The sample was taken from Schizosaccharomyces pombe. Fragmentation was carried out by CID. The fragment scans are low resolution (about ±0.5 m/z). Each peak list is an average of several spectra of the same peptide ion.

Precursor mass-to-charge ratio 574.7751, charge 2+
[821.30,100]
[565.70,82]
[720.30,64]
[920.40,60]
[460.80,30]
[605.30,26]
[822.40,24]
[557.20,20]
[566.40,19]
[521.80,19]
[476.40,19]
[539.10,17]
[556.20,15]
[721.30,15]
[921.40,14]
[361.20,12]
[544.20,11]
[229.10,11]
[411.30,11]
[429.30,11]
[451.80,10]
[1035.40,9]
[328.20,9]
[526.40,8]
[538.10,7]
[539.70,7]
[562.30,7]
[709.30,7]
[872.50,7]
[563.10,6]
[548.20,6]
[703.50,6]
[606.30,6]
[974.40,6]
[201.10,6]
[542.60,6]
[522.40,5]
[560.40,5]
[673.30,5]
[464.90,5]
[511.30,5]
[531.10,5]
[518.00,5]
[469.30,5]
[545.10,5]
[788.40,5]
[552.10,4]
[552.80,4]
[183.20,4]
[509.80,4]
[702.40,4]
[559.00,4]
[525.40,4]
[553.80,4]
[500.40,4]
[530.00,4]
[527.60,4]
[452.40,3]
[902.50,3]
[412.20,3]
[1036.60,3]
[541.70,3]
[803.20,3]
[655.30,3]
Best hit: LDVTDEDSVR (99%)
PTMs: none | Elemental formula: C46H77N13O21 | Calculated monoisotopic mass: 1147.5357 Da | Share of listed intensity explained: 69% | Bond coverage: 8 of 9 | Protein's organism: Schizosaccharomyces pombe
Annotated peaks:
y3	361.20
y4	476.40
y5	605.30
y6	720.30
y7	821.30
y8	920.40
y8^2	460.80
y9	1035.40
b2	229.10
b3	328.20
b4	429.30
b5	544.20
b6	673.30
b7	788.40
b9	974.40
y8-18	902.50
y8-18^2	451.80
b6-18	655.30
a2	201.10
b4-18 or y7^2	411.30
prec-18^2	565.70
b5 13C	545.10
y5 13C	606.30
y6 13C	721.30
y7 13C	822.40
y8 13C	921.40
y9 13C	1036.60